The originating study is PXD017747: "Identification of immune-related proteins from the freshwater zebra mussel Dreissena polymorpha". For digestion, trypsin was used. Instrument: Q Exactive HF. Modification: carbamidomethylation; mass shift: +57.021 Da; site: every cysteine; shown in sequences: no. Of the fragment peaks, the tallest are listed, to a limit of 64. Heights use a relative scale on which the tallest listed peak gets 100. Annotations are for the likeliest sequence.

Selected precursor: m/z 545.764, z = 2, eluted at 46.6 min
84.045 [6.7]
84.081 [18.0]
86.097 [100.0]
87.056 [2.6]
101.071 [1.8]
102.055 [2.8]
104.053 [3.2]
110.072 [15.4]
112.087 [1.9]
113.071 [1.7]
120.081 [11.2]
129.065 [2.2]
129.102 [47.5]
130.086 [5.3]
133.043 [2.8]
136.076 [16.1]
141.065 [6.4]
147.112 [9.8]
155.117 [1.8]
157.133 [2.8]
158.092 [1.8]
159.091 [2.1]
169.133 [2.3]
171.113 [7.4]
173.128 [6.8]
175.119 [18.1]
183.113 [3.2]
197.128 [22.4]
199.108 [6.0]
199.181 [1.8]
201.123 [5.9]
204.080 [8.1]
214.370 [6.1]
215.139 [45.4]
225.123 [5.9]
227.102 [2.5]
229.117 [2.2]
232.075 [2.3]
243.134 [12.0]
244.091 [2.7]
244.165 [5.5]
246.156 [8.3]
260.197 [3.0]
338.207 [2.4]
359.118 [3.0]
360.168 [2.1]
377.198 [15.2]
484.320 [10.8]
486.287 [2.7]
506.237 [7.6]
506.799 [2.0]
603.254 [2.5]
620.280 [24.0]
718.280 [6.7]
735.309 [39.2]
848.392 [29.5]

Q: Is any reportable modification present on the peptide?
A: No modifications to list.

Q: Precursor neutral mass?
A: Mass (neutral) 1089.513 Da, computed as (m/z − 1.00728) × 2.

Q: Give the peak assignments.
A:
175.119 → y(1)
246.156 → y(2)
377.198 → y(3)
506.237 → y(4)
620.280 → y(5)
735.309 → y(6)
848.392 → y(7)
243.134 → b(2)
158.092 → y(1)-17
360.168 → y(3)-17
603.254 → y(5)-17
718.280 → y(6)-17
225.123 → b(2)-18
338.207 → b(3)-18
102.055 → a(1)
215.139 → a(2)
201.123 → int(LD-28)
229.117 → int(LD)
244.091 → int(NE)
359.118 → int(DNE)
84.045 → imm E-18
86.097 → imm L/I
87.056 → imm N
104.053 → imm M
112.087 → imm R-17

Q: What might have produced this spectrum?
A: {"ELLDNEMAR": "99%"}